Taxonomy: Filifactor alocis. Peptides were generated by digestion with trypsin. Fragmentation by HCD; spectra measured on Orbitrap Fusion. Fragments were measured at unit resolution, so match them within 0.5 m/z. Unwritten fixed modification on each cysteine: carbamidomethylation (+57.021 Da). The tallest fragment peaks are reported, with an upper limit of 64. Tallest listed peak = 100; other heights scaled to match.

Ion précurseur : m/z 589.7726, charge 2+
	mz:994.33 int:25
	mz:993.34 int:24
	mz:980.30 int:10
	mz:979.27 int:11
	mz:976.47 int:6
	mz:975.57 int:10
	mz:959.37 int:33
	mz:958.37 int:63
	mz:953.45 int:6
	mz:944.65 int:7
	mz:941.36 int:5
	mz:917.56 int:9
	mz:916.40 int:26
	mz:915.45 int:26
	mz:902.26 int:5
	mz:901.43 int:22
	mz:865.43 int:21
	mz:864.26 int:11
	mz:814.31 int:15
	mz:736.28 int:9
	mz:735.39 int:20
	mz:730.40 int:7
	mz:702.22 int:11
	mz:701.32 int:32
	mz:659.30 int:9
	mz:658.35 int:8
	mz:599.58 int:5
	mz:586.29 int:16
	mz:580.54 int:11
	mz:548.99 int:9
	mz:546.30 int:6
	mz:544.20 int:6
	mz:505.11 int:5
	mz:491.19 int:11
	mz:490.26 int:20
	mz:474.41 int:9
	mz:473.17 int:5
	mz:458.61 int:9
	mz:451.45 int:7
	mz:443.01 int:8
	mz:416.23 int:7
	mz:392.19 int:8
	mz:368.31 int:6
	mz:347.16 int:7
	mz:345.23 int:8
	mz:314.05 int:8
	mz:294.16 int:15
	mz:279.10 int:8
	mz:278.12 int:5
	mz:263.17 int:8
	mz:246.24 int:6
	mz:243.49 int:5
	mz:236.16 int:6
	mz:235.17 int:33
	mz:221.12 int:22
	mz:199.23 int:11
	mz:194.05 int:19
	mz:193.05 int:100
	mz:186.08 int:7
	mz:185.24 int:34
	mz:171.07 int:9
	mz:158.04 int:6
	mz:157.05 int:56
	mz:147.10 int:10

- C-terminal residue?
  That is lysine (K).

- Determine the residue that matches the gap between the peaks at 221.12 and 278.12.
  A residue mass of 57.02, that of glycine (G), matches the observed gap of 57.00.

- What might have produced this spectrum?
  GYGSLDYEFK (confidence 0.99)

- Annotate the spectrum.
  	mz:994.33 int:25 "unknown"
	mz:993.34 int:24 "unknown"
	mz:980.30 int:10 "unknown"
	mz:979.27 int:11 "unknown"
	mz:976.47 int:6 "unknown"
	mz:975.57 int:10 "unknown"
	mz:959.37 int:33 "y8 iso1"
	mz:958.37 int:63 "y8"
	mz:953.45 int:6 "unknown"
	mz:944.65 int:7 "unknown"
	mz:941.36 int:5 "y8-NH3"
	mz:917.56 int:9 "unknown"
	mz:916.40 int:26 "unknown"
	mz:915.45 int:26 "unknown"
	mz:902.26 int:5 "y7 iso1"
	mz:901.43 int:22 "y7"
	mz:865.43 int:21 "unknown"
	mz:864.26 int:11 "unknown"
	mz:814.31 int:15 "y6"
	mz:736.28 int:9 "unknown"
	mz:735.39 int:20 "unknown"
	mz:730.40 int:7 "unknown"
	mz:702.22 int:11 "y5 iso1"
	mz:701.32 int:32 "y5"
	mz:659.30 int:9 "unknown"
	mz:658.35 int:8 "unknown"
	mz:599.58 int:5 "unknown"
	mz:586.29 int:16 "y4"
	mz:580.54 int:11 "unknown"
	mz:548.99 int:9 "unknown"
	mz:546.30 int:6 "unknown"
	mz:544.20 int:6 "unknown"
	mz:505.11 int:5 "unknown"
	mz:491.19 int:11 "unknown"
	mz:490.26 int:20 "unknown"
	mz:474.41 int:9 "unknown"
	mz:473.17 int:5 "unknown"
	mz:458.61 int:9 "unknown"
	mz:451.45 int:7 "y7++"
	mz:443.01 int:8 "unknown"
	mz:416.23 int:7 "unknown"
	mz:392.19 int:8 "unknown"
	mz:368.31 int:6 "unknown"
	mz:347.16 int:7 "b4-H2O"
	mz:345.23 int:8 "unknown"
	mz:314.05 int:8 "unknown"
	mz:294.16 int:15 "y2"
	mz:279.10 int:8 "unknown"
	mz:278.12 int:5 "b3"
	mz:263.17 int:8 "unknown"
	mz:246.24 int:6 "unknown"
	mz:243.49 int:5 "unknown"
	mz:236.16 int:6 "unknown"
	mz:235.17 int:33 "unknown"
	mz:221.12 int:22 "b2"
	mz:199.23 int:11 "unknown"
	mz:194.05 int:19 "unknown"
	mz:193.05 int:100 "a2"
	mz:186.08 int:7 "unknown"
	mz:185.24 int:34 "unknown"
	mz:171.07 int:9 "unknown"
	mz:158.04 int:6 "unknown"
	mz:157.05 int:56 "unknown"
	mz:147.10 int:10 "y1"

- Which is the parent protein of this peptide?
  Elongation factor 4 (lepA, D6GR22), residues 468 to 477.

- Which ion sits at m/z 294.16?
  m/z 294.16, ion y2, the last 2 residues (FK), charge 1+.